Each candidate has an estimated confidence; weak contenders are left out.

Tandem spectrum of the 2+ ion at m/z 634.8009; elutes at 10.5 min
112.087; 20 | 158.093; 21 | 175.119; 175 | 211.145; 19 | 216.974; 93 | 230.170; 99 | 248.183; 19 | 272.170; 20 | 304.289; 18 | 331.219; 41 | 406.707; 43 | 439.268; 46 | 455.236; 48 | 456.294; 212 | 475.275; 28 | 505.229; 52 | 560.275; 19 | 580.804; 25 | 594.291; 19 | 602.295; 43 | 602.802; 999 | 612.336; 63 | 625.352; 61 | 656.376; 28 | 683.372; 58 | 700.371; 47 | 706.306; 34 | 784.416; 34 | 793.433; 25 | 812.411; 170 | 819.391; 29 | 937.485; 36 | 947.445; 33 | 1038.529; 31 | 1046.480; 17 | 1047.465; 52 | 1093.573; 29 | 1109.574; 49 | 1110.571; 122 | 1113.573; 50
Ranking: {"(+229.16)-C(+57.02)DSNLQM(+15.99)R": "strong, 90%"}
Elemental formula: C46[13C]4H86N15[15N]O18S2
Precursor mass error: +1.6 ppm
Bonds covered: 5 of 7
Precursor neutral mass: 1267.587 Da
Residues whose order the peaks leave open: C1-D2, S3-N4
Annotated peaks: 112.087 -> imm R-NH3, 158.093 -> y1-NH3, 175.119 -> y1, 230.170 -> cleaved tag, 505.229 -> b2, 602.802 -> parent-CH4SO 2+, 700.371 -> y6-CH4SO, 706.306 -> b4, 819.391 -> b5, 947.445 -> b6
Another precursor seems to contribute: (+229.16)-TGSHAEPLAR, charge 2, m/z 634.35; its peaks: 456.294 -> y4, 475.275 -> b3, 612.336 -> b4, 656.376 -> y6, 683.372 -> b5, 793.433 -> y7, 812.411 -> b6, 937.485 -> y9

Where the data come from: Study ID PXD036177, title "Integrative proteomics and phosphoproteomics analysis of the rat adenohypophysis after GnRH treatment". Source organism: Rattus norvegicus. Sample conditions: material: adenohypophysis; multiplexed conditions: negative control and GnRH (gonadorelin) treated. Digest: trypsin. The fragmentation method was HCD, and the measurements were made on Q Exactive HF.